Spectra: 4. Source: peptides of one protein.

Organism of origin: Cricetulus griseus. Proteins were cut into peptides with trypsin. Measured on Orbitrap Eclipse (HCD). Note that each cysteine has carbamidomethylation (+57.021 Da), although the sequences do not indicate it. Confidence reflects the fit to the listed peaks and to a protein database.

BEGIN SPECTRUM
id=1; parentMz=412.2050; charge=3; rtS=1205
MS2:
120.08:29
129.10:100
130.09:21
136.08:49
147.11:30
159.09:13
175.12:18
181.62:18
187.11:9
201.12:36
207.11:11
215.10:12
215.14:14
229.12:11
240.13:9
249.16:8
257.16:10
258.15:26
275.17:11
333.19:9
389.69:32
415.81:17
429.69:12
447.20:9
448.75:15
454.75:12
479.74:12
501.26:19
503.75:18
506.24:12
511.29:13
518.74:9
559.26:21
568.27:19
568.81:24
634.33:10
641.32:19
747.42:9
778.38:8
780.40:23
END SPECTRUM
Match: VELDHGHNWK
Estimated confidence: almost certain, 99%
Annotation: 129.10 (y1-H2O) | 130.09 (y1-NH3) | 147.11 (y1) | 159.09 (imm(W)) | 201.12 (a2) | 229.12 (b2) | 333.19 (y2) | 389.69 (y6^2) | 447.20 (y7^2) | 503.75 (y8^2) | 559.26 (y9-H2O^2) | 568.27 (y9^2) | 641.32 (y5) | 778.38 (y6)

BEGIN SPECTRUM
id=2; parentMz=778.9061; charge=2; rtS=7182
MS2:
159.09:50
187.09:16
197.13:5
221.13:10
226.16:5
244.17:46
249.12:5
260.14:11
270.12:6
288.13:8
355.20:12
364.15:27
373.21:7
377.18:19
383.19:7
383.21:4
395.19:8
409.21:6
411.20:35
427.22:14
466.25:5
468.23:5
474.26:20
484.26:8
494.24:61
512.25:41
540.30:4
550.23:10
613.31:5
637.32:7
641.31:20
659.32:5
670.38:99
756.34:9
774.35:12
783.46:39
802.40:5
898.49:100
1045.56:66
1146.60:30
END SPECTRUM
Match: (pyro)-QLWTFDLPVTEPK
Estimated confidence: almost certain, 99%
Annotation: 159.09 (imm(W)) | 197.13 (a2) | 221.13 (int TF-CO) | 226.16 (y2-H2O) | 244.17 (y2) | 249.12 (int TF) | 260.14 (int WT-CO) | 270.12 (int WT-H2O) | 288.13 (int WT) | 355.20 (y3-H2O) | 364.15 (int TFD) | 373.21 (y3) | 383.21 (a3) | 411.20 (b3) | 427.22 (int PVTE) | 474.26 (y4) | 484.26 (a4) | 494.24 (b4-H2O) | 512.25 (b4) | 550.23 (int WTFD) | 641.31 (b5-H2O) | 659.32 (b5) | 670.38 (y6) | 756.34 (b6-H2O) | 774.35 (b6) | 783.46 (y7) | 898.49 (y8) | 1045.56 (y9) | 1146.60 (y10)

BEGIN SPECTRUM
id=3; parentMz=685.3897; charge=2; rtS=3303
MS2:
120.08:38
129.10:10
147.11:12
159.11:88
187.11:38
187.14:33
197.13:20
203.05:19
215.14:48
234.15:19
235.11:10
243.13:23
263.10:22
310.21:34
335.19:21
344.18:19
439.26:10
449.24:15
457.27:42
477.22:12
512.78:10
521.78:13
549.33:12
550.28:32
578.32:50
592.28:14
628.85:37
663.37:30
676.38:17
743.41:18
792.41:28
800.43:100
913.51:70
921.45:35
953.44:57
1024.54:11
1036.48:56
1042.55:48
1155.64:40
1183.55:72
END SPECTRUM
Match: ITLELGGHTLTSK
Estimated confidence: almost certain, 99%
Annotation: 129.10 (y1-H2O) | 147.11 (y1) | 187.14 (a2) | 197.13 (b2-H2O) | 215.14 (b2) | 234.15 (y2) | 243.13 (int LE) | 310.21 (b3-H2O) | 335.19 (y3) | 344.18 (int TLE) | 439.26 (b4-H2O) | 457.27 (b4) | 512.78 (y10-H2O^2) | 521.78 (y10^2) | 549.33 (y5) | 578.32 (y11^2) | 628.85 (y12^2) | 676.38 (precursor-H2O^2) | 743.41 (y7) | 800.43 (y8) | 913.51 (y9) | 1024.54 (y10-H2O) | 1042.55 (y10) | 1155.64 (y11)
Further peaks fit a co-eluting peptide: SVFDEELTNTSK, 2+, precursor 685.33. Ions: 187.11 (b2) | 449.24 (y4) | 550.28 (y5) | 663.37 (y6) | 792.41 (y7) | 921.45 (y8) | 1036.48 (y9) | 1183.55 (y10)

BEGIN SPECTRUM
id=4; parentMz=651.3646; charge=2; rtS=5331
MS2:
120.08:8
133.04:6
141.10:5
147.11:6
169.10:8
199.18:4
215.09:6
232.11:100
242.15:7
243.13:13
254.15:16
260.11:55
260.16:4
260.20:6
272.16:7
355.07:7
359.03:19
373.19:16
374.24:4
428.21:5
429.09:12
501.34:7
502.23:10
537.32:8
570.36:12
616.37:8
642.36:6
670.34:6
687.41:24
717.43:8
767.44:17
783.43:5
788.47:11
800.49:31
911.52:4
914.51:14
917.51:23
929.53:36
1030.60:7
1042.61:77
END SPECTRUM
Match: CVLELADQILK
Estimated confidence: almost certain, 99%
Annotation: 133.04 (a1) | 147.11 (y1) | 232.11 (a2) | 242.15 (int QI) | 243.13 (int LE) | 260.11 (b2) | 260.20 (y2) | 373.19 (b3) | 428.21 (int LADQ) | 501.34 (y4) | 502.23 (b4) | 616.37 (y5) | 642.36 (precursor-H2O^2) | 687.41 (y6) | 800.49 (y7) | 911.52 (y8-H2O) | 929.53 (y8) | 1042.61 (y9)
Further peaks fit a co-eluting peptide: GTLIEAFPVLGGK, 2+, precursor 651.38. Ions: 272.16 (b3) | 374.24 (y4) | 570.36 (y6) | 717.43 (y7) | 788.47 (y8) | 917.51 (y9) | 1030.60 (y10)

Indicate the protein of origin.
Intercellular adhesion molecule 1 (ICAM1, Q9ERF7).

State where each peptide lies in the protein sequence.
VELDHGHNWK (67-76), QLWTFDLPVTEPK (210-222), ITLELGGHTLTSK (252-264), CVLELADQILK (290-300).

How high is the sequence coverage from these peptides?
covered=47; length=527 residues; coverage=9%